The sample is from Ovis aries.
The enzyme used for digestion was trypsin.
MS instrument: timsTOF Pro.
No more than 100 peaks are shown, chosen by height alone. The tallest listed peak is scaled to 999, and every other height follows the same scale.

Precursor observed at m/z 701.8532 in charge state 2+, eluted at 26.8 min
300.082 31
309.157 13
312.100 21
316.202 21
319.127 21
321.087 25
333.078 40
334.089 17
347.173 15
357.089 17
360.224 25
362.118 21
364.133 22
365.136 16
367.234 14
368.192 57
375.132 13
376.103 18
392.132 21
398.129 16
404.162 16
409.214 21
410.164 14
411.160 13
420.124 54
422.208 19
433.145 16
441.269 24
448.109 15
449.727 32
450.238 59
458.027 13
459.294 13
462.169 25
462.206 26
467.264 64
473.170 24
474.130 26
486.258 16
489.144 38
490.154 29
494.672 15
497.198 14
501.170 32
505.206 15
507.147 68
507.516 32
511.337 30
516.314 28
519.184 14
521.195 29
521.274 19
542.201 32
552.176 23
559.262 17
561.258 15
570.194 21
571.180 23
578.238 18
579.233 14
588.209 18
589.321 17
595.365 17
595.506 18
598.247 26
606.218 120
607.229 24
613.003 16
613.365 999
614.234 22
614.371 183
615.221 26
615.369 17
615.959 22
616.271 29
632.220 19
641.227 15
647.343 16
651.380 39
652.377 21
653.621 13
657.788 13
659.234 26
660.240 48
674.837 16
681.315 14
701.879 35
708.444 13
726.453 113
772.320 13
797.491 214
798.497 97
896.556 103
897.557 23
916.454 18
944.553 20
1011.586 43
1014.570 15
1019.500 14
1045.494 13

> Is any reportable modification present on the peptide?
Yes. Modification(s): carbamidomethylation on C4.

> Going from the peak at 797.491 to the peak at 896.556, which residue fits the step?
Gap: 99.065 | Match: valine (V) | Residue mass: 99.068

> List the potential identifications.
SSGC[+57.0215]DVALPGVNVK
Chance of being right: 99%
Other contenders: none in contention

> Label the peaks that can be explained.
  360.224 y3
  367.234 LPGV internal
  368.192 PGVN internal
  375.132 C[+57.0215]DV internal
  459.294 y4
  467.264 PGVNV internal
  489.144 b5-H2O
  507.147 b5
  516.314 y5
  588.209 b6-H2O
  606.218 b6
  613.365 y6
  614.371 y6 iso1
  615.369 y6 iso2
  726.453 y7
  772.320 b8-H2O
  797.491 y8
  798.497 y8 iso1
  896.556 y9
  897.557 y9 iso1
  1011.586 y10

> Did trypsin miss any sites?
No site was missed.